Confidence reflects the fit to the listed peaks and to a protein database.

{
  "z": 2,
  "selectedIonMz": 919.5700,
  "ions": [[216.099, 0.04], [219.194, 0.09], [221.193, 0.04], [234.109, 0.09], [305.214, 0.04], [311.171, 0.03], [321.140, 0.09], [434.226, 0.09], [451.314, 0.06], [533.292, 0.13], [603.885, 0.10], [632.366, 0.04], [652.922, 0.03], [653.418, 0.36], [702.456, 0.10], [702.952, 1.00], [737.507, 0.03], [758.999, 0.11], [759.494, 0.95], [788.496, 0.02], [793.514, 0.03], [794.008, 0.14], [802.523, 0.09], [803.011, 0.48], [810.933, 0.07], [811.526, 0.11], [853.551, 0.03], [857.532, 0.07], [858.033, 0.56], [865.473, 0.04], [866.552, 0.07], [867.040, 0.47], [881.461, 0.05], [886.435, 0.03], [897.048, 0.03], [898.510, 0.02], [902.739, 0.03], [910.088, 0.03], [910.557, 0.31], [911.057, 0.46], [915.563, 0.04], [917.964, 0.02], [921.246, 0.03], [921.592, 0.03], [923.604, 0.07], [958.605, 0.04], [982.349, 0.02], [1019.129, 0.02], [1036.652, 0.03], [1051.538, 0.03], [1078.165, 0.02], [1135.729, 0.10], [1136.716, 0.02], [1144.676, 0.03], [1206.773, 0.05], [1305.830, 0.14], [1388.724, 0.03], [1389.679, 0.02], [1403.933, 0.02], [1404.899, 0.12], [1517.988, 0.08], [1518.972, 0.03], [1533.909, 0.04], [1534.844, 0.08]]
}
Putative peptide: [iTRAQ8plex]-K[iTRAQ8plex]ADLVAVVLSQS (prob. 99%)
Modifications: an iTRAQ 8-plex tag on the N-terminus and an iTRAQ 8-plex tag on K1
Formula: C68[13C]14H144N20[15N]2O24
Mass error: +6.5 ppm
Matched intensity: 77%
Protein: Uncharacterized protein (PTTT1_LOCUS4264, A0A8J9X2Z0)
Species: Phaeodactylum tricornutum
Peak labels: y(2)-H2O = 216.099, y(2) = 234.109, intact tag = 305.214, y(3) = 321.140, y(4) = 434.226, y(5) = 533.292, b(6)(2+) = 603.885, y(6) = 632.366, b(7)(2+) = 653.418, b(8)(2+) = 702.952, b(1) = 737.507, b(9)(2+) = 759.494, b(10)-H2O(2+) = 794.008, b(10)(2+) = 803.011, b(11)-H2O(2+) = 858.033, b(11)(2+) = 867.040, precursor-H2O(2+) = 910.557, precursor-NH3(2+) = 911.057, b(4) = 1036.652, b(5) = 1135.729, b(6) = 1206.773, b(7) = 1305.830, b(8) = 1404.899, b(9) = 1517.988

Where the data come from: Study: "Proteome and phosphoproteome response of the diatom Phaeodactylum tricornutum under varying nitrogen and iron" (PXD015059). Species sampled: Phaeodactylum tricornutum. Recorded for this sample: material: cells. The digesting enzyme was trypsin. MS/MS acquired on LTQ Orbitrap Velos.